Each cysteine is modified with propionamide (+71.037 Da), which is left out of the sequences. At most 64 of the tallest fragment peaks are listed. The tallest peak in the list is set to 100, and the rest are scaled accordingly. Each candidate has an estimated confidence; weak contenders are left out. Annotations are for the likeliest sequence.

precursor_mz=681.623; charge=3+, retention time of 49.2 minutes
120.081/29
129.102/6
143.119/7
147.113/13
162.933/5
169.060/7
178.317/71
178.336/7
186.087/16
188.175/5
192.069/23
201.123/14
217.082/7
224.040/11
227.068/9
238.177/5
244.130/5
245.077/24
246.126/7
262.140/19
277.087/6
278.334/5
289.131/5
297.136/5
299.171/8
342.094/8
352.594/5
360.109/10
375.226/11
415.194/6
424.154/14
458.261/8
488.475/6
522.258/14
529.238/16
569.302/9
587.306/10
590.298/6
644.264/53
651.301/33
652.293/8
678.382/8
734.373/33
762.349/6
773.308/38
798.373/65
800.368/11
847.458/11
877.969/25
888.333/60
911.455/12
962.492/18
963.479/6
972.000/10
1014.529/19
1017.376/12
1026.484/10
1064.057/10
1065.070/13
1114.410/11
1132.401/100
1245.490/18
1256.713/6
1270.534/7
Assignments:
- 147.113: y_1
- 262.140: y_2
- 375.226: y_3
- 522.258: y_4
- 651.301: y_5
- 798.373: y_6
- 911.455: y_7
- 1026.484: y_8
- 415.194: b_3
- 529.238: b_4
- 644.264: b_5
- 773.308: b_6
- 888.333: b_7
- 1017.376: b_8
- 1132.401: b_9
- 1245.490: b_10
- 129.102: y_1-H2O
- 244.130: y_2-H2O
- 458.261: y_4-CH4SO
- 587.306: y_5-CH4SO
- 734.373: y_6-CH4SO
- 847.458: y_7-CH4SO
- 217.082: internal-DE-CO
- 227.068: internal-DE-H2O
- 245.077: internal-DE
- 277.087: internal-EM(+15.99)
- 424.154: internal-FEM(+15.99)
- 120.081: imm. F
Match: REENDEDEDLFEM(+15.99)IDK, 99%
PTMs: oxidation on M13
Intensity explained: 61%

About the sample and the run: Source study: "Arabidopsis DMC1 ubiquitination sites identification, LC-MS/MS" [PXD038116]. The sample: organism: Arabidopsis thaliana; material: recombinant DMC1 protein purified from Escherichia coli; treatment: in vitro ubiquitination assay. Digestion enzyme: trypsin. Instrument of acquisition: Orbitrap Fusion Lumos.